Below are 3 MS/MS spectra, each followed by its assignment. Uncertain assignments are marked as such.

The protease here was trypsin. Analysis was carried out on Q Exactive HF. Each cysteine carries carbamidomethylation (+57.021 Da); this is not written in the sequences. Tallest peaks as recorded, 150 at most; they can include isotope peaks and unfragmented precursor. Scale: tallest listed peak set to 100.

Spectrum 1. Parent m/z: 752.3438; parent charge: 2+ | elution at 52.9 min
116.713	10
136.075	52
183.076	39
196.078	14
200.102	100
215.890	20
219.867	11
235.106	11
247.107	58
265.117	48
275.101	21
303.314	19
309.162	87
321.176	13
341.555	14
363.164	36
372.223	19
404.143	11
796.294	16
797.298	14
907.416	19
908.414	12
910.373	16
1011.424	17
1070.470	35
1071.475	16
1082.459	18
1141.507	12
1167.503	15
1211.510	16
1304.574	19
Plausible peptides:
1. AQYAYYDQQ[Deamidated]GPAK 45%
2. AQYAYYDQ[Deamidated]QGPAK 35%
3. another sequence or form 20%
The fragments leave the site open.
Marked peaks under the best match: [(136.075, "imm(Y)"), (183.076, "b2-NH3"), (200.102, "b2"), (235.106, "int YA"), (363.164, "b3"), (372.223, "y4"), (907.416, "y8"), (908.414, "y8 M+1"), (1070.470, "y9"), (1071.475, "y9 M+1"), (1141.507, "y10"), (1304.574, "y11")]

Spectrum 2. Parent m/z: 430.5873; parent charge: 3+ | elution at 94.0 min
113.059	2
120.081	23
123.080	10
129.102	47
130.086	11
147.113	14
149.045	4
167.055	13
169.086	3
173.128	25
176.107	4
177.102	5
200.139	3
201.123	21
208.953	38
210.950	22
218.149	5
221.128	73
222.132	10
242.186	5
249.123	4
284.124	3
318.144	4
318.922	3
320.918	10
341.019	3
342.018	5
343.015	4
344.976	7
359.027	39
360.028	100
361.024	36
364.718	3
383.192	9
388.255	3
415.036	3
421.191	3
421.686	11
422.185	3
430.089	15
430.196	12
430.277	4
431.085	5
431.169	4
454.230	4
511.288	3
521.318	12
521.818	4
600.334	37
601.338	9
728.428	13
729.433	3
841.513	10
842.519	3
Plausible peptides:
1. TFSIIKPDAVAK 90%
Calculated mass: 1288.7391 Da
Marked peaks: [(120.081, "imm(F)"), (129.102, "y1-H2O"), (130.086, "y1-NH3"), (147.113, "y1"), (200.139, "y2-H2O"), (201.123, "y2-NH3"), (218.149, "y2"), (221.128, "a2"), (222.132, "a2 M+1"), (249.123, "b2"), (284.124, "int PDA"), (318.144, "b3-H2O"), (364.718, "y7++"), (383.192, "int PDAV"), (388.255, "y4"), (454.230, "int PDAVA"), (521.318, "y10++"), (521.818, "y10++ M+1"), (600.334, "y6"), (601.338, "y6 M+1"), (728.428, "y7"), (729.433, "y7 M+1"), (841.513, "y8"), (842.519, "y8 M+1")]

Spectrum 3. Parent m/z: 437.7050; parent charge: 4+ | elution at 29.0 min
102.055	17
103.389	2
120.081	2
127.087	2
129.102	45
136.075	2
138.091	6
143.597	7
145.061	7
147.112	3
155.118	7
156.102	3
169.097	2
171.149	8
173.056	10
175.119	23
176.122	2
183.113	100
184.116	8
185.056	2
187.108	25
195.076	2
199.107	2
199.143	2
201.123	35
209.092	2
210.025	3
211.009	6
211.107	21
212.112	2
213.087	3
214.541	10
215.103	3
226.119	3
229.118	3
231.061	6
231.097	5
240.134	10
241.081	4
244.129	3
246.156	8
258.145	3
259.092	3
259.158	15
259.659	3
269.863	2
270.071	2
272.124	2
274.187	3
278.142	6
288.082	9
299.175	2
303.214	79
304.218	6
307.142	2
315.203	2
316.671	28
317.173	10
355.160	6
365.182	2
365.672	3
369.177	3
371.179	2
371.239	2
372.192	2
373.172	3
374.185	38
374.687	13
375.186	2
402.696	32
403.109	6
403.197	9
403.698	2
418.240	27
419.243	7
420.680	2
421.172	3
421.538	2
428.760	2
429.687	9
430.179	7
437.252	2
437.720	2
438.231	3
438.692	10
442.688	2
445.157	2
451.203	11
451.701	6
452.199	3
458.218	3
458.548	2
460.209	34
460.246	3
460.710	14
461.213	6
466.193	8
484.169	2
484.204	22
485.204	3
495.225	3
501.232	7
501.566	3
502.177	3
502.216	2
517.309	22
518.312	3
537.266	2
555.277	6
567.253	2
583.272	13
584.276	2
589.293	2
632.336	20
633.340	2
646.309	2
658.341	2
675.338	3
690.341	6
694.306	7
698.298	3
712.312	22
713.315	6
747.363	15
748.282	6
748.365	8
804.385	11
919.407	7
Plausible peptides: no peptide assigned